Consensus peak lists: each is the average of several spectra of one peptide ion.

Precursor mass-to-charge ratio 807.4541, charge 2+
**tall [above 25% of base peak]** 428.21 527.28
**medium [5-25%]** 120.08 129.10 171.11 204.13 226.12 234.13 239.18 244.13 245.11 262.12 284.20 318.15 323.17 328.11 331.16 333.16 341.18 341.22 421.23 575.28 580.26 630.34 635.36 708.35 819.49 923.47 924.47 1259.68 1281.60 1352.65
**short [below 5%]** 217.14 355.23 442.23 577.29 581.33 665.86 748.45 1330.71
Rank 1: VAIAPDDIAITLHHK
Est. probability: 0.99
Not ruled out: none
Modifications: none; Molecular formula: C73H120N20O21; Monoisotopic mass: 1612.8937 Da; Share of listed intensity explained: 22%; Backbone bonds with an ion: 7 of 14
Fragment matches: 421.23 y3; 635.36 y5; 748.45 y6; 819.49 y7; 1259.68 y11; 630.34 y11++; 171.11 b2; 284.20 b3; 355.23 b4; 129.10 y1-H2O; 328.11 internal PDD

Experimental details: Sample from Escherichia coli. Acquired with HCD fragmentation.